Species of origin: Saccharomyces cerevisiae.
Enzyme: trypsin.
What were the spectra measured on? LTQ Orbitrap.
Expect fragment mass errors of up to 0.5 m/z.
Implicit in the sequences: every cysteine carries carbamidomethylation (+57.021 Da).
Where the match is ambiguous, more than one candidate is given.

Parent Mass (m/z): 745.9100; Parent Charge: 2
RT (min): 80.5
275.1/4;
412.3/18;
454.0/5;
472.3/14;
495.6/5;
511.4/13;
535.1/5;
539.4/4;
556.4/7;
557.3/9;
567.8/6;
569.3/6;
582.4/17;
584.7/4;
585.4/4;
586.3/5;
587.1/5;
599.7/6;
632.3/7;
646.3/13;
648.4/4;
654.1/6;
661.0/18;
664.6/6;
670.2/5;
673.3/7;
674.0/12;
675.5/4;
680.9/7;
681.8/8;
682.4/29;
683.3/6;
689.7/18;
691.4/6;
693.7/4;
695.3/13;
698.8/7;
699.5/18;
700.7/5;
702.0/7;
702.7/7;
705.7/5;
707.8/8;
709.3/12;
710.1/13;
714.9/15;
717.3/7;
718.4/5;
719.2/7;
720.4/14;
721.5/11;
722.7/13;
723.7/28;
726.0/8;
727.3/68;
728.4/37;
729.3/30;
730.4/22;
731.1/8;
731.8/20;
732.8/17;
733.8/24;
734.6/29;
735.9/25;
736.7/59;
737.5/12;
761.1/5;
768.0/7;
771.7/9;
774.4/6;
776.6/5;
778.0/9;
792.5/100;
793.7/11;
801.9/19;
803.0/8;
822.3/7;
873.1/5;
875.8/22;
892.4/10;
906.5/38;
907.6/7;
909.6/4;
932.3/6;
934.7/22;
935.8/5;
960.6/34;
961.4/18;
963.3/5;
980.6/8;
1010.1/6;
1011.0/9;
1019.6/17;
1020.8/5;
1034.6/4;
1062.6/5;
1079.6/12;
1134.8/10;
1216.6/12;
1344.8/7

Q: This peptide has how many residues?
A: The peptide has 13 residues.

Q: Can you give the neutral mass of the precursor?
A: 1489.805 Da [(m/z − 1.00728) × 2].

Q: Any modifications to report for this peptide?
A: No reportable modification.

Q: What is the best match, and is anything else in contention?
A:
- IGWDLNPIAVHQK	0.99

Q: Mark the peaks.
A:
  275.1 y2
  412.3 y3
  472.3 b4
  511.4 y4
  557.3 a5
  582.4 y5
  585.4 b5
  661.0 y11 2+
  682.4 b6-NH3
  683.3 b6-NH3 13C
  689.7 y12 2+
  695.3 y6
  699.5 b6
  736.7 parent-H2O 2+
  792.5 y7
  793.7 y7 13C
  892.4 b8-NH3
  906.5 y8
  907.6 y8 13C
  909.6 b8
  980.6 b9
  1019.6 y9
  1020.8 y9 13C
  1062.6 b10-NH3
  1079.6 b10
  1134.8 y10
  1216.6 b11
  1344.8 b12

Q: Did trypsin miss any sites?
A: None.

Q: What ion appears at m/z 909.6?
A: The m/z 909.6 peak is b8, meaning the first 8 residues (IGWDLNPI), charge 1+.

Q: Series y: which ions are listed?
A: y2, y3, y4, y5, y6, y7, y8, y9, y10, y11 and y12.